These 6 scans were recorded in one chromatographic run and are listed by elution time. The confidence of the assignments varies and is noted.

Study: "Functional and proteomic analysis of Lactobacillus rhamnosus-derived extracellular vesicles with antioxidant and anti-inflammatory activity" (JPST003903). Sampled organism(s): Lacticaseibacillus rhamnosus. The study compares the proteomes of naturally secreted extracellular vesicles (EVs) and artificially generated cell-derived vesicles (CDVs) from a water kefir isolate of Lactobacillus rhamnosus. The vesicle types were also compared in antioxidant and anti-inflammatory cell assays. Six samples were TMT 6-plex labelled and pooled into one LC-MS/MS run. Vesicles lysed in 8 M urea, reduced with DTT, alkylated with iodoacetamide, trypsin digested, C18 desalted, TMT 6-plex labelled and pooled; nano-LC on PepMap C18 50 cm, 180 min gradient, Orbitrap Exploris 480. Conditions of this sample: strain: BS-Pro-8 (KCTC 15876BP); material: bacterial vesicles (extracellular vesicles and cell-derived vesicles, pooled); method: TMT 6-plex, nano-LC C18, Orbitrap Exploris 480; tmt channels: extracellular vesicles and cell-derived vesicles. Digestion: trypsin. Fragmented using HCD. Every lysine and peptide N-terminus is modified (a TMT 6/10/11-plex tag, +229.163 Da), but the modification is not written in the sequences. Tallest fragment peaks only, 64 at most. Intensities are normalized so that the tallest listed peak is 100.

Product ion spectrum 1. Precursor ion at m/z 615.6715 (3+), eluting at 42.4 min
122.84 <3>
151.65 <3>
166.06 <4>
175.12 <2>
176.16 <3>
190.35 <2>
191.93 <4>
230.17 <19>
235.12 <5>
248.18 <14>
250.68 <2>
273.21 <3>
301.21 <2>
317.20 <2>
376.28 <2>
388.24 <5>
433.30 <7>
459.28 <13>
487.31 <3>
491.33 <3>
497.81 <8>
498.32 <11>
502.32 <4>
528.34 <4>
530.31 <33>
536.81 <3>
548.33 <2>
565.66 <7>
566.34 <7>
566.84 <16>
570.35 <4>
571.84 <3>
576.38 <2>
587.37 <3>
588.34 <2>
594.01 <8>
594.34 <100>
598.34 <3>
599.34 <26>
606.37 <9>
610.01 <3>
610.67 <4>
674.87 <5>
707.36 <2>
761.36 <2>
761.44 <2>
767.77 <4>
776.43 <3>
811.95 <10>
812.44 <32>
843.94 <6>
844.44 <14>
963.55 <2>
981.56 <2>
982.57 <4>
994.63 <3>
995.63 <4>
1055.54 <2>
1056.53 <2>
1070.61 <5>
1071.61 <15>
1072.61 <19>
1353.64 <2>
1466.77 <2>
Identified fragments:
y(1) +K: 376.28
y(2) +G: 433.30
y(3) +D: 548.33
y(6)++ +AYK: 570.35
b(1) +A: 301.21
y(3)-H2O: 530.31
a(1): 273.21
precursor-CH4SO+++: 594.34
cleaved tag: 230.17
Best candidate: AM[Oxidation]EEAYKDGK [60%]

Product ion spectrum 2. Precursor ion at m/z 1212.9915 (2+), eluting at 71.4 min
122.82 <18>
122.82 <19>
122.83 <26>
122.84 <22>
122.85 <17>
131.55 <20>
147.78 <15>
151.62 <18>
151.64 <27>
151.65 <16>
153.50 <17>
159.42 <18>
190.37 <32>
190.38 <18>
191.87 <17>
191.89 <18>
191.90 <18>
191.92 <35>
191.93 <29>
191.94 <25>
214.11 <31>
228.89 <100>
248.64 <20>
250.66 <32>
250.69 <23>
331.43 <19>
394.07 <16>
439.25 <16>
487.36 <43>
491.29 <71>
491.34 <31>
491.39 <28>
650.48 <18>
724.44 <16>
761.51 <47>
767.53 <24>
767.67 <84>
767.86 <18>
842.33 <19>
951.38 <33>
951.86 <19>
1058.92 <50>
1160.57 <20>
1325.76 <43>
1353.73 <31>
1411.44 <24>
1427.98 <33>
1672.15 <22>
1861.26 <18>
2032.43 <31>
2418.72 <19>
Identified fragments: no ion series assigned
Best candidate: no reliable match

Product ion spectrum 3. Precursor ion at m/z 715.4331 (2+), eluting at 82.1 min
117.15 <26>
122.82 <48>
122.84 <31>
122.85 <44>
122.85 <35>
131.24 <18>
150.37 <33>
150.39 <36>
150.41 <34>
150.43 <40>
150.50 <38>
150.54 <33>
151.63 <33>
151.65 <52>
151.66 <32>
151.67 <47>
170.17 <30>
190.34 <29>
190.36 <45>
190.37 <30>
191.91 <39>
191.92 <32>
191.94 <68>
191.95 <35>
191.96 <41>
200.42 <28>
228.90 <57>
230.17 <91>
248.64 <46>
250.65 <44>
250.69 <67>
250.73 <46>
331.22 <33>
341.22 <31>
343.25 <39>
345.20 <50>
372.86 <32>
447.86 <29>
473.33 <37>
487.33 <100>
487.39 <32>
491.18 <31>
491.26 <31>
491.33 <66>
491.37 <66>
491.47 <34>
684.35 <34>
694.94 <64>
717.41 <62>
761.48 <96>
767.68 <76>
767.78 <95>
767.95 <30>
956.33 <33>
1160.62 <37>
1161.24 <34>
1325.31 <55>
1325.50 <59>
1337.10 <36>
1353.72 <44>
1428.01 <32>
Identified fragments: no ion series assigned
Best candidate: unknown

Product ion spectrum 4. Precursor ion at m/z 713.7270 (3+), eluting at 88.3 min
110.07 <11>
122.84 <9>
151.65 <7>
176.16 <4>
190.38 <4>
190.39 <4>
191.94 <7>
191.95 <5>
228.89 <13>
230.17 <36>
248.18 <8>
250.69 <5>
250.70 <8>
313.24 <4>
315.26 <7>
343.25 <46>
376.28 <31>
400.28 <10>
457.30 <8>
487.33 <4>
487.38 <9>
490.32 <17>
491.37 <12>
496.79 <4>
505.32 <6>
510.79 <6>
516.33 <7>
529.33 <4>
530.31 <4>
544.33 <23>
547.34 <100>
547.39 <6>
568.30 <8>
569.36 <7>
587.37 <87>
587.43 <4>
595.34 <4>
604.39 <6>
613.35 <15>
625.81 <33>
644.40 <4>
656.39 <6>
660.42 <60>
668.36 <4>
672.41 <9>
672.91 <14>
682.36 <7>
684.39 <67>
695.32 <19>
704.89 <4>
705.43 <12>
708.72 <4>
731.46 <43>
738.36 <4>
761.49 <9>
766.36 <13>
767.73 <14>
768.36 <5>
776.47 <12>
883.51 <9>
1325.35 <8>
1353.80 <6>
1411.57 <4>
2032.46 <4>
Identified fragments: no ion series assigned
Best candidate: no confident match

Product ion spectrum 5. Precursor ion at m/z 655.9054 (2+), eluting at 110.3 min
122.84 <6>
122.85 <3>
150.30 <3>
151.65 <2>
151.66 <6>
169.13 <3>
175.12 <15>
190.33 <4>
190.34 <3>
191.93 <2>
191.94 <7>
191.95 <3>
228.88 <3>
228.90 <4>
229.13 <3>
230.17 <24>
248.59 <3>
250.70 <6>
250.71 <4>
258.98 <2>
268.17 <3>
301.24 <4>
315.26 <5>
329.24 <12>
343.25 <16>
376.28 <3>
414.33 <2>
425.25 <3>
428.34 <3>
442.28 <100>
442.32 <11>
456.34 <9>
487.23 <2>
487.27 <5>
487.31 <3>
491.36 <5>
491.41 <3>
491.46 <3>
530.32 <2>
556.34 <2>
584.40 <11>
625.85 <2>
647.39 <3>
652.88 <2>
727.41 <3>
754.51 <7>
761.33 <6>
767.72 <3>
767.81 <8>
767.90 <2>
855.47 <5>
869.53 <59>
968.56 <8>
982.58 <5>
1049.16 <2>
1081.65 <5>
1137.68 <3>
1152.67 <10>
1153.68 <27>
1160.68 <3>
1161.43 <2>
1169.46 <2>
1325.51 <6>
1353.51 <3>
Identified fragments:
y(1) +R: 175.12
y(4) +PVA: 442.28
y(7) +AVD: 727.41
y(8) +Q: 855.47
y(9) +L: 968.56
b(1) +L: 343.25
b(2) +L: 456.34
b(3) +Q: 584.40
b(5) +AV: 754.51
b(6) +D: 869.53
y(2)-NH3: 229.13
y(4)-NH3: 425.25
a(1): 315.26
a(2): 428.34
precursor-NH3++: 647.39
internal-PVA: 268.17
cleaved tag: 230.17
Best candidate: LLQAVDPVAR [90%]
Chemical formula: C56[13C]4H104N15[15N]O16; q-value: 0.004

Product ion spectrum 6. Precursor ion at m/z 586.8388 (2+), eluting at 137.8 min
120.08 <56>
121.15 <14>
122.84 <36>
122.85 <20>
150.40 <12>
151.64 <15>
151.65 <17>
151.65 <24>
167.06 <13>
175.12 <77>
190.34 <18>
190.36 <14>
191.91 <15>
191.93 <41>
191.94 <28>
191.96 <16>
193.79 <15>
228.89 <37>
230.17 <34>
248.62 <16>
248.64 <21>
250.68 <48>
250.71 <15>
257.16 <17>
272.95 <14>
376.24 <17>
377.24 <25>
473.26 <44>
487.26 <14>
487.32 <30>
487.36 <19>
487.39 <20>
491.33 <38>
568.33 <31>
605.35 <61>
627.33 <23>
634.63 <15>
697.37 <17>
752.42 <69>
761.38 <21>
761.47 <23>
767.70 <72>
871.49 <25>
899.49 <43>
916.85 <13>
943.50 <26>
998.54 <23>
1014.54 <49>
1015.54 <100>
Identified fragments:
y(1) +R: 175.12
y(4) +FFV: 568.33
y(5) +E: 697.37
b(1) +F: 377.24
b(3) +VE: 605.35
b(4) +F: 752.42
b(5) +F: 899.49
y(2)-NH3: 257.16
a(5): 871.49
imm F: 120.08
cleaved tag: 230.17
Best candidate: FVEFFVR [90%]
Chemical formula: C56[13C]4H86N11[15N]O12; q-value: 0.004